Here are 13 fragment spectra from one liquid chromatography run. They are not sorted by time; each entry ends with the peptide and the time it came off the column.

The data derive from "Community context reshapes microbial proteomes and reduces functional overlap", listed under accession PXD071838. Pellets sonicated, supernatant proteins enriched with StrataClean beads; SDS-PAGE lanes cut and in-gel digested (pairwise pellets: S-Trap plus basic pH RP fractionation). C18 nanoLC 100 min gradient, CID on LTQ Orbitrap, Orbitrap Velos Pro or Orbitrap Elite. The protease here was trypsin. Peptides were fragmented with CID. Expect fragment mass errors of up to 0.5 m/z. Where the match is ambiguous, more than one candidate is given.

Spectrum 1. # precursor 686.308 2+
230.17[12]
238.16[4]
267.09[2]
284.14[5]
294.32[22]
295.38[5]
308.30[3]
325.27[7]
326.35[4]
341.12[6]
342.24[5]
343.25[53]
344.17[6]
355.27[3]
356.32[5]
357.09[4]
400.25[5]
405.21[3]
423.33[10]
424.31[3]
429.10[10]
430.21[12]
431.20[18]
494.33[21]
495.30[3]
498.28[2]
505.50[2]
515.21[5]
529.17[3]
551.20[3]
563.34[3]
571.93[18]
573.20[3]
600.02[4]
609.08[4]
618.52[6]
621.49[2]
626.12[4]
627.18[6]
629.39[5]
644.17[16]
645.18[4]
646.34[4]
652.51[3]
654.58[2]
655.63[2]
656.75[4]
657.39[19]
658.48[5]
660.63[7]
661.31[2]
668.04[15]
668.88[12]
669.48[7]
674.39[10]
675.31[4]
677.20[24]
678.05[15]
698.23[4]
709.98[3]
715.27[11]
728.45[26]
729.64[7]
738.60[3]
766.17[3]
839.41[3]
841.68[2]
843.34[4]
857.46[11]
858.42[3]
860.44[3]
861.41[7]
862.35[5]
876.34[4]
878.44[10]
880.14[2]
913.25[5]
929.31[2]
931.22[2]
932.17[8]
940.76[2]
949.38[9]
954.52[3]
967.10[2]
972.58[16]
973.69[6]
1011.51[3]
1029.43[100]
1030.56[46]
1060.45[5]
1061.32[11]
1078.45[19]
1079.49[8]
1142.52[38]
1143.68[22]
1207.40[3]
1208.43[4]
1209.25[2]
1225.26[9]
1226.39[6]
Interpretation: NDLGDEAYAEFK
Confidence in the match: very strong
Assignments: 294.32: y2, 423.33: y3, 494.33: y4, 657.39: y5, 728.45: y6, 857.46: y7, 972.58: y8, 1029.43: y9, 1142.52: y10, 571.93: y10^2, 230.17: b2, 343.25: b3, 400.25: b4, 644.17: b6, 715.27: b7, 878.44: b8, 949.38: b9, 1078.45: b10, 839.41: y7-H2O, 954.52: y8-H2O, 1011.51: y9-H2O, 325.27: b3-H2O, 498.28: b5-NH3, 698.23: b7-NH3, 860.44: b8-H2O, 861.41: b8-NH3, 1060.45: b10-H2O, 677.20: precursor-H2O^2, 424.31: y3 isotope, 495.30: y4 isotope, 645.18: b6 isotope, 658.48: y5 isotope, 729.64: y6 isotope, 858.42: y7 isotope, 862.35: b8-NH3 isotope, 973.69: y8 isotope, 1030.56: y9 isotope, 1079.49: b10 isotope, 1143.68: y10 isotope
Elution time: 54.7 minutes

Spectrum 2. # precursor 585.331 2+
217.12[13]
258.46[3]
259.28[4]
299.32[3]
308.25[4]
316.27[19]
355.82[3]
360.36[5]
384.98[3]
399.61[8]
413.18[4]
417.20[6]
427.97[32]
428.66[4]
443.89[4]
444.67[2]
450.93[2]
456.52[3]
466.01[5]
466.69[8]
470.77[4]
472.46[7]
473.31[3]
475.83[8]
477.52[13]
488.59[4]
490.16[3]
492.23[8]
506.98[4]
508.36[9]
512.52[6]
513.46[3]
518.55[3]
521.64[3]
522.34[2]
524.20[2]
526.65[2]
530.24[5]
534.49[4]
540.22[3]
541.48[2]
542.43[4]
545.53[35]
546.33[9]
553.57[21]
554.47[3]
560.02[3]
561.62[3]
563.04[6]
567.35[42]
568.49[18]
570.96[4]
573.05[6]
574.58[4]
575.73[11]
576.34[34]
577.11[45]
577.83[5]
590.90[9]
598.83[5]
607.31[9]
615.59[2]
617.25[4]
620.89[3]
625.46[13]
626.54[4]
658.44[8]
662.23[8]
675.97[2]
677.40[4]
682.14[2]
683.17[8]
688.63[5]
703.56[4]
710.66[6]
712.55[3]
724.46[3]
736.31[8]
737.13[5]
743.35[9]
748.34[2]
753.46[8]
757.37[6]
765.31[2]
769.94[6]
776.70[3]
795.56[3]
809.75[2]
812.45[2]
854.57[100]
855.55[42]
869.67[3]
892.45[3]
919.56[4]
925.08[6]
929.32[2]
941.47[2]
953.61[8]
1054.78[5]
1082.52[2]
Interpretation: TDVPVIGAGNVK
Confidence in the match: very strong
Assignments: 360.36: y3, 545.53: y6, 658.44: y7, 854.57: y9, 427.97: y9^2, 953.61: y10, 477.52: y10^2, 217.12: b2, 316.27: b3, 413.18: b4, 625.46: b6, 753.46: b8, 607.31: b6-H2O, 576.34: precursor-H2O^2, 546.33: y6 isotope, 626.54: b6 isotope, 855.55: y9 isotope
Elution time: 43.5 minutes

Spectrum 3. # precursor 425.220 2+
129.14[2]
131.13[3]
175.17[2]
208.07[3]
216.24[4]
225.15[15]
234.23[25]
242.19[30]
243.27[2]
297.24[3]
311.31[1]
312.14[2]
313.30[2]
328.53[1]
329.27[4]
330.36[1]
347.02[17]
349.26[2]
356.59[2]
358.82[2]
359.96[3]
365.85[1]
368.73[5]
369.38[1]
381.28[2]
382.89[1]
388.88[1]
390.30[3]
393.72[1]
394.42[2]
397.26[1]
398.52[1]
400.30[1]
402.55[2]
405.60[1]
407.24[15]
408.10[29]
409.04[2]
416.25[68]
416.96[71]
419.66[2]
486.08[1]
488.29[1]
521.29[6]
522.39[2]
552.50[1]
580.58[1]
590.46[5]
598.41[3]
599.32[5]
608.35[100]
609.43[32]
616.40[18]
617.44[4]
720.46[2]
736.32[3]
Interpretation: LQSTADSK
Confidence in the match: very strong
Assignments: 234.23: y2, 349.26: y3, 521.29: y5, 608.35: y6, 736.32: y7, 368.73: y7^2, 242.19: b2, 329.27: b3, 616.40: b6, 216.24: y2-H2O, 590.46: y6-H2O, 225.15: b2-NH3, 598.41: b6-H2O, 599.32: b6-NH3, 416.25: precursor-H2O^2, 522.39: y5 isotope, 609.43: y6 isotope, 617.44: b6 isotope
Elution time: 10.4 minutes

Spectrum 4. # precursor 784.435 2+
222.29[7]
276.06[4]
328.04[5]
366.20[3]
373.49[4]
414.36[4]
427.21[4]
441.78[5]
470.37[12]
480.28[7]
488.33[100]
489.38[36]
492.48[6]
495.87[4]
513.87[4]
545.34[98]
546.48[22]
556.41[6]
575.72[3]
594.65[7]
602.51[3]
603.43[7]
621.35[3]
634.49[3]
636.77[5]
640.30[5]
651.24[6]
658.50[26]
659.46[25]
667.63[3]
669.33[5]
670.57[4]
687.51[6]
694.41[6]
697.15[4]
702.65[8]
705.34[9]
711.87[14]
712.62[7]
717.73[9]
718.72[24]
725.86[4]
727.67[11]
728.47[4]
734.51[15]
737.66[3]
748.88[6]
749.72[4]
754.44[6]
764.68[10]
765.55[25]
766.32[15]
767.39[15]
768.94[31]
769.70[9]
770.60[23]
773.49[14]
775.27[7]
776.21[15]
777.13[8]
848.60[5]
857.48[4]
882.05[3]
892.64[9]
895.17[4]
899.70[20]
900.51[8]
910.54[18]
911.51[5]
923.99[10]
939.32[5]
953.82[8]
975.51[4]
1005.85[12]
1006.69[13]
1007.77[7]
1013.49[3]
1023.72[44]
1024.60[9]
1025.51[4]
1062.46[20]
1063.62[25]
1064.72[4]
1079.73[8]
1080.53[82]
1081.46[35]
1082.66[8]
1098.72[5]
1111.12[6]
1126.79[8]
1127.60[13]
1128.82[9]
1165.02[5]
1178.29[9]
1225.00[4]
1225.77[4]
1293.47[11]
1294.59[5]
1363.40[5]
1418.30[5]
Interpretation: GTAIVNLLQLGPDEK
Confidence in the match: very strong
Assignments: 276.06: y2, 488.33: y4, 545.34: y5, 658.50: y6, 899.70: y8, 1126.79: y10, 1225.77: y11, 705.34: y13^2, 556.41: b6, 669.33: b7, 910.54: b9, 1023.72: b10, 1080.53: b11, 470.37: y4-H2O, 764.68: b8-H2O, 765.55: b8-NH3, 892.64: b9-H2O, 1006.69: b10-NH3, 1063.62: b11-NH3, 414.36: a5, 489.38: y4 isotope, 546.48: y5 isotope, 900.51: y8 isotope, 911.51: b9 isotope, 1007.77: b10-NH3 isotope, 1024.60: b10 isotope, 1064.72: b11-NH3 isotope, 1081.46: b11 isotope
Elution time: 70.8 minutes

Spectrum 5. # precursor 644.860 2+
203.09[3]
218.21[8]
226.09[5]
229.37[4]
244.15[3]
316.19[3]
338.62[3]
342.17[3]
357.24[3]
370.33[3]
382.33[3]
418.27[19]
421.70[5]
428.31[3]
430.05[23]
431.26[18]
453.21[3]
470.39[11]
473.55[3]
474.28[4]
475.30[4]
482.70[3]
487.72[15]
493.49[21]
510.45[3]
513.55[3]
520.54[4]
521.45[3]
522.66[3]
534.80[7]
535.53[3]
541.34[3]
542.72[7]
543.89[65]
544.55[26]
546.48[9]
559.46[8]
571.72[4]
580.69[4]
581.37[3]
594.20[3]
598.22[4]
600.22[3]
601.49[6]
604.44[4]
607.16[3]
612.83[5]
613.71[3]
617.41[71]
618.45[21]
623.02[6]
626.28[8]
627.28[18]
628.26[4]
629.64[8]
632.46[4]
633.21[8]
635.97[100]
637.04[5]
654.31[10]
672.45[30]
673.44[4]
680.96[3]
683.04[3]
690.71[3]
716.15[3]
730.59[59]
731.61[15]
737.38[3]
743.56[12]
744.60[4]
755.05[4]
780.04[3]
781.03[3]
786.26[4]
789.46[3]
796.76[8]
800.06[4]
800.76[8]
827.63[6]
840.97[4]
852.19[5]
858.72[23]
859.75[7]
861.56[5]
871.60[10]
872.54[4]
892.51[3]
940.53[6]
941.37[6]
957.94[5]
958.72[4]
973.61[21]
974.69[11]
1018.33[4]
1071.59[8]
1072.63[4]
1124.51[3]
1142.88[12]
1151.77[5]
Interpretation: SDIDKIAQSLAK
Confidence in the match: very strong
Assignments: 218.21: y2, 418.27: y4, 546.48: y5, 617.41: y6, 730.59: y7, 858.72: y8, 430.05: y8^2, 973.61: y9, 487.72: y9^2, 543.89: y10^2, 203.09: b2, 316.19: b3, 559.46: b5, 672.45: b6, 743.56: b7, 871.60: b8, 1071.59: b10, 1142.88: b11, 541.34: b5-H2O, 940.53: b9-H2O, 635.97: precursor-H2O^2, 618.45: y6 isotope, 673.44: b6 isotope, 731.61: y7 isotope, 744.60: b7 isotope, 859.75: y8 isotope, 872.54: b8 isotope, 974.69: y9 isotope, 1072.63: b10 isotope
Elution time: 51.7 minutes

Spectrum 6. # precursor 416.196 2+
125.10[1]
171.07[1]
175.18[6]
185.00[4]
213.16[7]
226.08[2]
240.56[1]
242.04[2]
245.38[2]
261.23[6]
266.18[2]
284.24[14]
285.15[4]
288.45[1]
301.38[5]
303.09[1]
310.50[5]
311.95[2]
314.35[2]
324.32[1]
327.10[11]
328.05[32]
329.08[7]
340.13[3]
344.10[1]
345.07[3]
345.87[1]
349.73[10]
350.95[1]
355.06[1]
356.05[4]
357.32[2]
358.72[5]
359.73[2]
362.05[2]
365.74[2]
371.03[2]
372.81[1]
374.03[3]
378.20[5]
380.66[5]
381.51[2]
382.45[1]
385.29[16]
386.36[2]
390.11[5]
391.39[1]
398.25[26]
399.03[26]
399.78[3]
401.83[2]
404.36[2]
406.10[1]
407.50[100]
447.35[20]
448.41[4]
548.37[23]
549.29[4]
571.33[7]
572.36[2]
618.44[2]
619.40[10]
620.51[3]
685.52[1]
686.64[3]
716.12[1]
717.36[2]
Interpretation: DPATGENK
Confidence in the match: very strong
Assignments: 261.23: y2, 447.35: y4, 548.37: y5, 619.40: y6, 358.72: y7^2, 213.16: b2, 284.24: b3, 385.29: b4, 571.33: b6, 349.73: y7-H2O^2, 407.50: precursor-H2O^2, 386.36: b4 isotope, 448.41: y4 isotope, 549.29: y5 isotope, 572.36: b6 isotope, 620.51: y6 isotope
Elution time: 5.6 minutes

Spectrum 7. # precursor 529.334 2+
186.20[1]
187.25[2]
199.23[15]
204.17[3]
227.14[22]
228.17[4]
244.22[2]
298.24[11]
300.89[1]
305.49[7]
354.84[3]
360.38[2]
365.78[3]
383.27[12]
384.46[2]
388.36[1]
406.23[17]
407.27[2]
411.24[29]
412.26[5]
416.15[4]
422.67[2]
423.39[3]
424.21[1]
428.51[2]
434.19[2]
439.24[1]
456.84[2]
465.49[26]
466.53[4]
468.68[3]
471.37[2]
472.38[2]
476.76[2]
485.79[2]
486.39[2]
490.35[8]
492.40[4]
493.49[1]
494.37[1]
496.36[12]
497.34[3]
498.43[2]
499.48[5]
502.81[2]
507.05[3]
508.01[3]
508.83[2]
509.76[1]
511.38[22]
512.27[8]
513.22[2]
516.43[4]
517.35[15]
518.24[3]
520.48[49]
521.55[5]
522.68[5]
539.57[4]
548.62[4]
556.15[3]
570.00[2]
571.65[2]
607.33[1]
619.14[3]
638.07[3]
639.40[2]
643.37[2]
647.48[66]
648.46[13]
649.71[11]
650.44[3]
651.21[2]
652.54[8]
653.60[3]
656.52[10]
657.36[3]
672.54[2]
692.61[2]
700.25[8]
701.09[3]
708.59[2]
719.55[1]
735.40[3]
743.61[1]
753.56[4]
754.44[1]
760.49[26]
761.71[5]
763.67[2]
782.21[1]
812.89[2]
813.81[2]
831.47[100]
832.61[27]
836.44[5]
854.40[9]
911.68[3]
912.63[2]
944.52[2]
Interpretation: LLAIIQTTGK
Confidence in the match: very strong
Assignments: 204.17: y2, 406.23: y4, 647.48: y6, 760.49: y7, 831.47: y8, 227.14: b2, 298.24: b3, 411.24: b4, 652.54: b6, 753.56: b7, 854.40: b8, 911.68: b9, 517.35: y5-NH3, 735.40: b7-H2O, 836.44: b8-H2O, 199.23: a2, 383.27: a4, 496.36: a5, 520.48: precursor-H2O^2, 407.27: y4 isotope, 412.26: b4 isotope, 518.24: y5-NH3 isotope, 648.46: y6 isotope, 653.60: b6 isotope, 754.44: b7 isotope, 832.61: y8 isotope, 912.63: b9 isotope
Elution time: 49.2 minutes

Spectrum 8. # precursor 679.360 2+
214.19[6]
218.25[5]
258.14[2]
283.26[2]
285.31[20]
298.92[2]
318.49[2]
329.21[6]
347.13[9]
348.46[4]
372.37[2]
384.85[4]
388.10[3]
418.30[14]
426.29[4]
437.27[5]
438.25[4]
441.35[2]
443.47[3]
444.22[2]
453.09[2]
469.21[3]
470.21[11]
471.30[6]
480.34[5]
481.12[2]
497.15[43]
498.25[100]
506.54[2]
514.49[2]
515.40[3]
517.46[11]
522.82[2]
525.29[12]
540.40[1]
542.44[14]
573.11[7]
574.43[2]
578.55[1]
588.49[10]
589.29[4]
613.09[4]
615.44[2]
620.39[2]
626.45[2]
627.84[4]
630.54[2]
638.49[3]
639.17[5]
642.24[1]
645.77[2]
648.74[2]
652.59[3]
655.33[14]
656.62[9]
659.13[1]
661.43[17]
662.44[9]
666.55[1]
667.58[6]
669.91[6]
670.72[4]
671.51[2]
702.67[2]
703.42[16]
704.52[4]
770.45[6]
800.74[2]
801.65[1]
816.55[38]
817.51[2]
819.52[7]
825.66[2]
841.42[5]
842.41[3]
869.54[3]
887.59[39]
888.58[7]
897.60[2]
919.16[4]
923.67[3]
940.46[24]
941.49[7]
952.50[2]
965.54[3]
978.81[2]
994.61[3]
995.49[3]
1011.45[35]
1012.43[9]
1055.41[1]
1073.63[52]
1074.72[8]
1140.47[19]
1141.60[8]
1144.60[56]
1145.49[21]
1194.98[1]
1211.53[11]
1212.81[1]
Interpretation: NVAWALDAVAEAK
Confidence in the match: very strong
Assignments: 218.25: y2, 347.13: y3, 418.30: y4, 517.46: y5, 588.49: y6, 703.42: y7, 816.55: y8, 887.59: y9, 1073.63: y10, 1144.60: y11, 214.19: b2, 285.31: b3, 542.44: b5, 655.33: b6, 770.45: b7, 841.42: b8, 940.46: b9, 1011.45: b10, 1140.47: b11, 1211.53: b12, 329.21: y3-H2O, 869.54: y9-H2O, 525.29: b5-NH3, 638.49: b6-NH3, 994.61: b10-NH3, 589.29: y6 isotope, 704.52: y7 isotope, 817.51: y8 isotope, 842.41: b8 isotope, 888.58: y9 isotope, 941.49: b9 isotope, 1012.43: b10 isotope, 1074.72: y10 isotope, 1141.60: b11 isotope, 1145.49: y11 isotope
Elution time: 64.1 minutes

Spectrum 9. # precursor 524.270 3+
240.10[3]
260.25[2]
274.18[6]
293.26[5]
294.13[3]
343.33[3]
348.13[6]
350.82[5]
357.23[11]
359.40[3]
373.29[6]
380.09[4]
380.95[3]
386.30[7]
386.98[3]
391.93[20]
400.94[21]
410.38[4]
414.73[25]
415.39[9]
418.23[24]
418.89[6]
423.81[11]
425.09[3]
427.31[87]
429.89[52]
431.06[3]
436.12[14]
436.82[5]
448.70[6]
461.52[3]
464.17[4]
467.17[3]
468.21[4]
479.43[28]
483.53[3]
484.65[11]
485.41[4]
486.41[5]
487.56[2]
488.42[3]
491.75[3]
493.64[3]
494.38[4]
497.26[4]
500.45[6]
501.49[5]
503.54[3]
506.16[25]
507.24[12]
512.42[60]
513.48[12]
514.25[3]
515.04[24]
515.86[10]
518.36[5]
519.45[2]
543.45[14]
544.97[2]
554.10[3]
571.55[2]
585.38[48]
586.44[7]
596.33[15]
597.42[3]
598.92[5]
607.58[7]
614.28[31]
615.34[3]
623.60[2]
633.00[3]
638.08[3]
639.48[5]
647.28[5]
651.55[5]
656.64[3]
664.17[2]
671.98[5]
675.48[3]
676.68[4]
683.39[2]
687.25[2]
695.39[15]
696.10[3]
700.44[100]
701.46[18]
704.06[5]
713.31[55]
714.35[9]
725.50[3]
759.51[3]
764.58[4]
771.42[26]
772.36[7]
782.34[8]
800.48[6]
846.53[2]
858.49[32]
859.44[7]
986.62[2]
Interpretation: EVEQGAVSADPEVLK
Confidence in the match: very strong
Assignments: 260.25: y2, 585.38: y5, 700.44: y6, 771.42: y7, 858.49: y8, 429.89: y8^2, 479.43: y9^2, 515.04: y10^2, 543.45: y11^2, 614.28: b6, 357.23: b7^2, 800.48: b8, 400.94: b8^2, 436.12: b9^2, 468.21: b4-H2O, 596.33: b6-H2O, 695.39: b7-H2O, 391.93: b8-H2O^2, 427.31: b9-H2O^2, 484.65: b10-H2O^2, 713.31: b7 or b14^2, 586.44: y5 isotope, 597.42: b6-H2O isotope, 615.34: b6 isotope, 701.46: y6 isotope, 772.36: y7 isotope, 859.44: y8 isotope
Elution time: 43.7 minutes

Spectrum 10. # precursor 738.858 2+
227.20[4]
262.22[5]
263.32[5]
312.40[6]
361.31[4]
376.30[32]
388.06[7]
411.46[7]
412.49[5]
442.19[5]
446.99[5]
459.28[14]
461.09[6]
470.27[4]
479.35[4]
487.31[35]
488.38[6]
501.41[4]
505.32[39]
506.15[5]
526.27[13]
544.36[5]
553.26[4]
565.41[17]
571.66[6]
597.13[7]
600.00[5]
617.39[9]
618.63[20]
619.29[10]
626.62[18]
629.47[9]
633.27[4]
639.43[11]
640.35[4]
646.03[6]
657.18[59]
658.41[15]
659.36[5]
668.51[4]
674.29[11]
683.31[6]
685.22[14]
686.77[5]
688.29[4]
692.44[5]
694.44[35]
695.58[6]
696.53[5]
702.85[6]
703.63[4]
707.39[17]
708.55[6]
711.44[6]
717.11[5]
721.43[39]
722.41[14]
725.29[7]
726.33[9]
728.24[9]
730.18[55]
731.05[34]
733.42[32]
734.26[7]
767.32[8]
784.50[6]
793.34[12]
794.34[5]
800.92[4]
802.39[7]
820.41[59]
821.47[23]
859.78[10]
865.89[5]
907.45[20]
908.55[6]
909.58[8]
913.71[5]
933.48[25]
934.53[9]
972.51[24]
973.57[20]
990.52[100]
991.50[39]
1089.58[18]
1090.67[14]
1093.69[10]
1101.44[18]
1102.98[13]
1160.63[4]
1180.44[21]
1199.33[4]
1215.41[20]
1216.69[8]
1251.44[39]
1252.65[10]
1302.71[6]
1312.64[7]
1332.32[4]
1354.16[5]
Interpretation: GGMAAVGLSDIENSR
Confidence in the match: very strong
Assignments: 262.22: y2, 376.30: y3, 505.32: y4, 733.42: y6, 820.41: y7, 933.48: y8, 990.52: y9, 1089.58: y10, 1160.63: y11, 388.06: b5, 487.31: b6, 544.36: b7, 972.51: b11, 1101.44: b12, 1302.71: b14, 802.39: y7-H2O, 526.27: b7-H2O, 639.43: b8-H2O, 726.33: b9-H2O, 459.28: a6, 730.18: precursor-H2O^2, 488.38: b6 isotope, 506.15: y4 isotope, 640.35: b8-H2O isotope, 734.26: y6 isotope, 821.47: y7 isotope, 934.53: y8 isotope, 991.50: y9 isotope, 1090.67: y10 isotope
Elution time: 53.2 minutes

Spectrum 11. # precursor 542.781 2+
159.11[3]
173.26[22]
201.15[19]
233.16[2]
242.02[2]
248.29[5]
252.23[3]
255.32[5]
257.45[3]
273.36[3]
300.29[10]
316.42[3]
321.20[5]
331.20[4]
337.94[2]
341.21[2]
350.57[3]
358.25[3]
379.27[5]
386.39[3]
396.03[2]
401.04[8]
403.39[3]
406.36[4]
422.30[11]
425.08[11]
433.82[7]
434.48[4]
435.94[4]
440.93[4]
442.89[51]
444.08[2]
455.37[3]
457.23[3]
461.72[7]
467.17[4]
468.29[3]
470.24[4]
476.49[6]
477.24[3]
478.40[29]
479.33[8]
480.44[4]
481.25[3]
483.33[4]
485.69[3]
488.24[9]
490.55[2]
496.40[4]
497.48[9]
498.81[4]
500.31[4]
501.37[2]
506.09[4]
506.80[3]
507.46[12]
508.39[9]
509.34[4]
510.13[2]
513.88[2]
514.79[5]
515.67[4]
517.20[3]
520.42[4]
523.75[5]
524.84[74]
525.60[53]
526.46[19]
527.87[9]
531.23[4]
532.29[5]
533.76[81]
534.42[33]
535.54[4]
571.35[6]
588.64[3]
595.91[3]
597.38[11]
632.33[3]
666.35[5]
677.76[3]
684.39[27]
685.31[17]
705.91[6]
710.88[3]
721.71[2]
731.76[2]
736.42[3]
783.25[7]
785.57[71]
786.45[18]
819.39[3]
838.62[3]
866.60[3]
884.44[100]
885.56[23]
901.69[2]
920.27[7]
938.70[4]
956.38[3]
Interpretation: SIVTSTM(ox)TTK
Confidence in the match: very strong
Assignments: 248.29: y2, 496.40: y4, 597.38: y5, 684.39: y6, 785.57: y7, 884.44: y8, 442.89: y8^2, 201.15: b2, 300.29: b3, 488.24: b5, 736.42: b7, 666.35: y6-H2O, 571.35: b6-H2O, 173.26: a2, 533.76: precursor-H2O^2, 786.45: y7 isotope, 885.56: y8 isotope
Elution time: 19.9 minutes

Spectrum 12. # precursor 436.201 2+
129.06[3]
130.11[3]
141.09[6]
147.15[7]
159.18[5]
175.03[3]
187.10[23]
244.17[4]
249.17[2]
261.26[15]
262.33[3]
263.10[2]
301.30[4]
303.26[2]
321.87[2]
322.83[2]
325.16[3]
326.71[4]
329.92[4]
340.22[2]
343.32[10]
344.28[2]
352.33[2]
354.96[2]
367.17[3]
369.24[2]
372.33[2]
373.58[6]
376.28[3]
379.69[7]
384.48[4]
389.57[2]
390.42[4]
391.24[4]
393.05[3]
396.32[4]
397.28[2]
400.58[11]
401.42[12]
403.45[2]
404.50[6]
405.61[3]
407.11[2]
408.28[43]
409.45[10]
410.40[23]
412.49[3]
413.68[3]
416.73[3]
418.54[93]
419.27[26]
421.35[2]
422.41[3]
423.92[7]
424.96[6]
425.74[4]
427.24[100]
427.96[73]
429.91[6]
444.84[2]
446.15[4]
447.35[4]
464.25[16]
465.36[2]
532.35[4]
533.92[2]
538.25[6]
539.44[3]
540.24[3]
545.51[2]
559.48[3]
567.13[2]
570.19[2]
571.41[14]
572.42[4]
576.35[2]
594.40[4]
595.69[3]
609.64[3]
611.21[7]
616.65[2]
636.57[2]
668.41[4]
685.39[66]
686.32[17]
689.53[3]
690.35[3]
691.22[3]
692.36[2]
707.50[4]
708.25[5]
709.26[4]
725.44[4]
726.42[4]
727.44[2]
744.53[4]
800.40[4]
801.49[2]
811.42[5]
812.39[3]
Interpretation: ADNYFNK
Confidence in the match: very strong
Assignments: 147.15: y1, 261.26: y2, 408.28: y3, 571.41: y4, 685.39: y5, 343.32: y5^2, 800.40: y6, 400.58: y6^2, 187.10: b2, 464.25: b4, 611.21: b5, 725.44: b6, 130.11: y1-NH3, 244.17: y2-NH3, 391.24: y3-NH3, 159.18: a2, 427.24: precursor-H2O^2, 409.45: y3 isotope, 465.36: b4 isotope, 572.42: y4 isotope, 686.32: y5 isotope, 801.49: y6 isotope
Elution time: 27.5 minutes

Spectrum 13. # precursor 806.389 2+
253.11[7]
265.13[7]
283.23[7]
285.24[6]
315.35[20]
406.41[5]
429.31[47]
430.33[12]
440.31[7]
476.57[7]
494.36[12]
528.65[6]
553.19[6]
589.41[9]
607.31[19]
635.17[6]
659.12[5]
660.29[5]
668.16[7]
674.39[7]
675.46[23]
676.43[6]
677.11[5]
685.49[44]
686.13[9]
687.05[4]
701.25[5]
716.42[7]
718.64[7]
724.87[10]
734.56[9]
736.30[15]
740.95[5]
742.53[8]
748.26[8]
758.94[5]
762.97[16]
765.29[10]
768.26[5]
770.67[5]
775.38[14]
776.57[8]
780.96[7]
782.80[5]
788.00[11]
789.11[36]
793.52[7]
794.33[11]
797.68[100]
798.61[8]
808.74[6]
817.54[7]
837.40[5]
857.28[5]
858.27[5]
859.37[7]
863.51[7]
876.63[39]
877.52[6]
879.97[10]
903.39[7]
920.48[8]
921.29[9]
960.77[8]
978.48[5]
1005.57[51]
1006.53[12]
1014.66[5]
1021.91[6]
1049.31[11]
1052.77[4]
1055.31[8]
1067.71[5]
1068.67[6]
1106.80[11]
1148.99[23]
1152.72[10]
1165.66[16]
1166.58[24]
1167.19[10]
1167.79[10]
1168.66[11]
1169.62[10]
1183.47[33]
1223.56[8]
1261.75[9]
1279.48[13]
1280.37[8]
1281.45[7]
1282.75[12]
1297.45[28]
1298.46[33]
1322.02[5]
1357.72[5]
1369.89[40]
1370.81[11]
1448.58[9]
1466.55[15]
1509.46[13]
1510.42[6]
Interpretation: LESNYENSFVNPAK
Confidence in the match: very strong
Assignments: 315.35: y3, 429.31: y4, 675.46: y6, 876.63: y8, 1005.57: y9, 1168.66: y10, 1282.75: y11, 1369.89: y12, 685.49: y12^2, 607.31: b5, 736.30: b6, 1183.47: b10, 1297.45: b11, 589.41: b5-H2O, 920.48: b8-NH3, 1165.66: b10-H2O, 1166.58: b10-NH3, 1279.48: b11-H2O, 1448.58: b13-NH3, 797.68: precursor-H2O^2, 430.33: y4 isotope, 676.43: y6 isotope, 877.52: y8 isotope, 1006.53: y9 isotope, 1169.62: y10 isotope, 1280.37: b11-H2O isotope, 1370.81: y12 isotope
Elution time: 46.0 minutes